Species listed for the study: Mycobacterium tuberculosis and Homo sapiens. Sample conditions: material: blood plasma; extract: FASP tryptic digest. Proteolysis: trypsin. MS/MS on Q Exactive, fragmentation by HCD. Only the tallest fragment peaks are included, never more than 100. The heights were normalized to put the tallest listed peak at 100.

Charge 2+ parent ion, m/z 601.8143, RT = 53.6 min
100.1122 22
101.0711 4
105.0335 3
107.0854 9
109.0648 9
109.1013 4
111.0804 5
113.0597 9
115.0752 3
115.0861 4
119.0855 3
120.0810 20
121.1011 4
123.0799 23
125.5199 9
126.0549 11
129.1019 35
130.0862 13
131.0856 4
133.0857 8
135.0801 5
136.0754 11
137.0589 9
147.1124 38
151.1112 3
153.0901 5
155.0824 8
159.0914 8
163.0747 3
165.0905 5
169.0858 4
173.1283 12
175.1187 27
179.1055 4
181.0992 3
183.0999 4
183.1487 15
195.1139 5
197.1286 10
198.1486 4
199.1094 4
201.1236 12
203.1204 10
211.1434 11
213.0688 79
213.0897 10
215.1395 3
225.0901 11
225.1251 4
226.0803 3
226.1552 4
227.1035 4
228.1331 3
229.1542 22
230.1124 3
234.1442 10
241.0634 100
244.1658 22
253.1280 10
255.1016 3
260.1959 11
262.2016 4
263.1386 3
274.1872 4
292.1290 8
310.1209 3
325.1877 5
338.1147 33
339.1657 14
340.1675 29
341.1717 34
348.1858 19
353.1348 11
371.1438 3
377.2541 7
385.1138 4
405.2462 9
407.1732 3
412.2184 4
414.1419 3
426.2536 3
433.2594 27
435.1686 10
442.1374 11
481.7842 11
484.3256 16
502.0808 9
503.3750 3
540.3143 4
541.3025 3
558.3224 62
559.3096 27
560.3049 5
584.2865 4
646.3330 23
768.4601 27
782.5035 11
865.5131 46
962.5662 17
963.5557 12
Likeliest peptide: C[Pyro-carbamidomethyl]PPPPLPINSK, 75%; else another sequence or form, 25%
Measured neutral mass: 1201.614 Da
Peak assignments:
- y_1-H2O, 129.1019
- y_1-NH3, 130.0862
- y_1, 147.1124
- internal-PL-CO, 183.1487
- internal-PP, 195.1139
- internal-PL, 211.1434
- a_2, 213.0688
- internal-IN, 228.1331
- y_2, 234.1442
- b_2, 241.0634
- a_3, 310.1209
- internal-PIN, 325.1877
- b_3, 338.1147
- y_3, 348.1858
- internal-PPPL, 405.2462
- a_4, 407.1732
- internal-PINS, 412.2184
- y_8^2+, 433.2594
- b_4, 435.1686
- y_9^2+, 481.7842
- y_5-H2O, 540.3143
- y_5, 558.3224
- y_7, 768.4601
- y_8, 865.5131
- y_9, 962.5662